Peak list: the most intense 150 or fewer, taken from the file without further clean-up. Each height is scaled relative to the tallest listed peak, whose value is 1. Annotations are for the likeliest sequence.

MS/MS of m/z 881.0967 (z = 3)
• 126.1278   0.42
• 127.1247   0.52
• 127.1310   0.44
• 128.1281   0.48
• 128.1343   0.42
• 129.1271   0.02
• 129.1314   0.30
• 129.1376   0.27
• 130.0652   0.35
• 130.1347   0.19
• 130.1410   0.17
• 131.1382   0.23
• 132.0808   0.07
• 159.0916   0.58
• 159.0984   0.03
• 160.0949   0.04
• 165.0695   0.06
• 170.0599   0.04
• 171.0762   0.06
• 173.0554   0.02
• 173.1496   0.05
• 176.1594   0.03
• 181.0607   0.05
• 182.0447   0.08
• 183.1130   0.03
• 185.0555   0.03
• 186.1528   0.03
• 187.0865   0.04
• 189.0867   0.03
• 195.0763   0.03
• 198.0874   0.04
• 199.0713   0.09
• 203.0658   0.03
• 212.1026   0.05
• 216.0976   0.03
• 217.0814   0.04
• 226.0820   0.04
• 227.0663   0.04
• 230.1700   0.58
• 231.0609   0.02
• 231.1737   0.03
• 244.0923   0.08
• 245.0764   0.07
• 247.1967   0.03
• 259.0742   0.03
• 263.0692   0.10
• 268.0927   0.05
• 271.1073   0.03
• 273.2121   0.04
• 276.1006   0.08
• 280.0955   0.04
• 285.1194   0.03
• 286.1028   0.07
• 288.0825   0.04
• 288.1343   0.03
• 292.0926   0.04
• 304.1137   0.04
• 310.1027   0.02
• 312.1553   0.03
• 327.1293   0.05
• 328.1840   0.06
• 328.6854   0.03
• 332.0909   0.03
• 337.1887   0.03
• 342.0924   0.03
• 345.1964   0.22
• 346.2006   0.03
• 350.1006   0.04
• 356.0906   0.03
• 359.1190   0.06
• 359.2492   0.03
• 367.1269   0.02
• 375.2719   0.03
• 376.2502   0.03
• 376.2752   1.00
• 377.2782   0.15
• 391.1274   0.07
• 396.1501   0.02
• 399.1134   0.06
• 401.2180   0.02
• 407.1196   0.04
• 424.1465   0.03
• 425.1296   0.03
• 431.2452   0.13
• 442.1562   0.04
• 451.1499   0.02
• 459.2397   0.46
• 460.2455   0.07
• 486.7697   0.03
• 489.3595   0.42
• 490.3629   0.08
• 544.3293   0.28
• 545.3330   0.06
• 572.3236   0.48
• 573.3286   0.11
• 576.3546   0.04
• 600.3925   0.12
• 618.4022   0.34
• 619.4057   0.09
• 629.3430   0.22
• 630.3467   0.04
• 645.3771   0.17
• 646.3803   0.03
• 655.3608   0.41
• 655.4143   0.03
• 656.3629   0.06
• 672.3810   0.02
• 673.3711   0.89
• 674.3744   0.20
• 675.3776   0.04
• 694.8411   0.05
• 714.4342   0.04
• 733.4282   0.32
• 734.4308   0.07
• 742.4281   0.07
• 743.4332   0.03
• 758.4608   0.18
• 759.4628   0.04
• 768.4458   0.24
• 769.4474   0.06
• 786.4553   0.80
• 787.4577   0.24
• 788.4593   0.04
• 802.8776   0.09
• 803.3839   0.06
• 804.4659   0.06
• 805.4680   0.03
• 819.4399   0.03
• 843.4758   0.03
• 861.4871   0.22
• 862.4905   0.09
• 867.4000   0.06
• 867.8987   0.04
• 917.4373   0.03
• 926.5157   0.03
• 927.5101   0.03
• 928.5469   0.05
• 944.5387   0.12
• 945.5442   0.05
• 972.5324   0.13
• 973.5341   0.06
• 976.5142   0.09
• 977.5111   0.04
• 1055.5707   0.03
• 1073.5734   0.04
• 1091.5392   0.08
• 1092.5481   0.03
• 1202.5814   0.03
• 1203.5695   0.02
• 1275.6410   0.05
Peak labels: 376.2752 y1, 489.3595 y2, 618.4022 y3, 733.4282 y4, 804.4659 y5, 861.4871 y6, 431.2452 y6^2, 976.5142 y7, 1091.5392 y8, 345.1964 b1, 459.2397 b2, 572.3236 b3, 673.3711 b4, 786.4553 b5, 972.5324 b6, 1073.5734 b7, 1275.6410 b9, 359.2492 y1-NH3, 600.3925 y3-H2O, 843.4758 y6-H2O, 1202.5814 y9-NH3, 655.3608 b4-H2O, 768.4458 b5-H2O, 1055.5707 b7-H2O, 544.3293 a3, 645.3771 a4, 758.4608 a5, 944.5387 a6, 171.0762 TS-H2O internal, 173.0554 DG internal, 185.0555 SD-H2O internal, 189.0867 TS internal, 203.0658 SD internal, 216.0976 QD-CO internal, 217.0814 DE-CO internal, 227.0663 DE-H2O internal, 231.0609 DD internal, 244.0923 QD internal, 245.0764 DE internal, 263.0692 DM(+15.99) internal, 276.1006 M(+15.99)Q internal, 286.1028 TSD-H2O internal, 288.0825 DDG internal, 288.1343 WT internal, 304.1137 TSD internal, 332.0909 SDM(+15.99)-H2O internal, 350.1006 SDM(+15.99) internal, 359.1190 QDD internal, 391.1274 DM(+15.99)Q internal, 401.2180 TLW internal, 451.1499 TSDM(+15.99) internal, 159.0916 immonium W, 230.1700 intact tag, 126.1278 reporter, 127.1247 reporter, 127.1310 reporter, 128.1281 reporter, 128.1343 reporter, 129.1271 reporter, 129.1314 reporter, 129.1376 reporter, 130.1347 reporter, 130.1410 reporter, 131.1382 reporter, 160.0949 immonium W 13C, 231.1737 intact tag 13C, 346.2006 b1 13C, 377.2782 y1 13C, 460.2455 b2 13C, 490.3629 y2 13C, 545.3330 a3 13C, 573.3286 b3 13C, 619.4057 y3 13C, 646.3803 a4 13C, 656.3629 b4-H2O 13C, 674.3744 b4 13C, 675.3776 b4 13C2, 734.4308 y4 13C, 759.4628 a5 13C, 769.4474 b5-H2O 13C, 787.4577 b5 13C, 788.4593 b5 13C2, 805.4680 y5 13C, 862.4905 y6 13C, 945.5442 a6 13C, 973.5341 b6 13C, 977.5111 y7 13C, 1092.5481 y8 13C
Plausible peptides:
1) (+229.16)-DNLTLWTSDM(+15.99)QDDGADEIK(+229.16) (prob. 0.99)
Modifications: a TMT 6/10/11-plex tag on the N-terminus, oxidation on M10 and a TMT 6/10/11-plex tag on K19 | Formula: C106[13C]8H179N25[15N]2O42S | Calculated monoisotopic mass: 2640.2631 Da | Mass error: +2.0 ppm | Explained intensity: 83% | Bond coverage: 16 of 18 | Measured neutral mass: 2640.268 Da | Residues the ladder does not order: S8-D9, M10-Q11

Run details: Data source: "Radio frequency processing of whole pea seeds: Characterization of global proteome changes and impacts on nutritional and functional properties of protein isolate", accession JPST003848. The sample originates from Lathyrus oleraceus subsp. oleraceus. The sample: material: seed protein isolate. The proteins had been digested by trypsin. Data were collected with HCD fragmentation on Q Exactive.